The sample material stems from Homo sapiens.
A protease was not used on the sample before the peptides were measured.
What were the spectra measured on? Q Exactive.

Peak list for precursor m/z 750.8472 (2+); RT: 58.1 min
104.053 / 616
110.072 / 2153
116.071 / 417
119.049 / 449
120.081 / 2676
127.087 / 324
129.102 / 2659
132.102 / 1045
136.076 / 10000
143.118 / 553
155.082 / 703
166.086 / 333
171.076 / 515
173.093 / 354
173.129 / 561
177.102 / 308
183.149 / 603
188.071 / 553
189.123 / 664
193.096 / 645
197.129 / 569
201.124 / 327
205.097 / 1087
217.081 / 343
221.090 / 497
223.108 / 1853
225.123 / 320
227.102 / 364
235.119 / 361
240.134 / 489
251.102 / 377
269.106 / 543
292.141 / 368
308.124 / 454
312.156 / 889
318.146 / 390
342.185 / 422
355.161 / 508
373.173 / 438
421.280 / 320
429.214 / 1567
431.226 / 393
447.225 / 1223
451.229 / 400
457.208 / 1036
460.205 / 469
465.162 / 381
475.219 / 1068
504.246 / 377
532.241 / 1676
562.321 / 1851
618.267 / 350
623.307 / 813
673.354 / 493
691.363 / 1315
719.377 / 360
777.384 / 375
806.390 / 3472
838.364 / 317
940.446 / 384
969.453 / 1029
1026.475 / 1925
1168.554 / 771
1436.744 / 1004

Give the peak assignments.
[(132.102, "y1 +I"), (189.123, "y2 +G"), (562.321, "y6"), (691.363, "y7 +E"), (806.390, "y8 +D"), (969.453, "y9 +Y"), (1026.475, "y10 +G"), (225.123, "b2 +[Gln->pyro-Glu]-QL"), (312.156, "b3 +S"), (475.219, "b4 +Y"), (532.241, "b5 +G"), (673.354, "y7-H2O"), (457.208, "b4-H2O"), (197.129, "a2"), (447.225, "a4"), (504.246, "a5"), (173.129, "int LS-CO"), (193.096, "int YG-CO"), (201.124, "int LS"), (221.090, "int YG"), (223.108, "int SY-CO"), (251.102, "int SY"), (308.124, "int SYG"), (355.161, "int DEK-H2O"), (373.173, "int DEK"), (460.205, "int DEKS"), (465.162, "int GYDE"), (136.076, "imm(Y)")]

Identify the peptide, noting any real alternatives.
[Gln->pyro-Glu]-QLSYGYDEKSTGGI
Confidence in the match: 0.99

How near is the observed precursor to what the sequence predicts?
The theoretical value, m/z 750.8463, yields a relative error of +1.2 ppm.

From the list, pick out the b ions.
b2, b3, b4 and b5.

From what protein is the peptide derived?
Collagen alpha-1(I) chain (COL1A1, P02452), residues 162 to 175.

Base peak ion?
m/z 136.076 is due to imm(Y), that is, the immonium ion of tyrosine.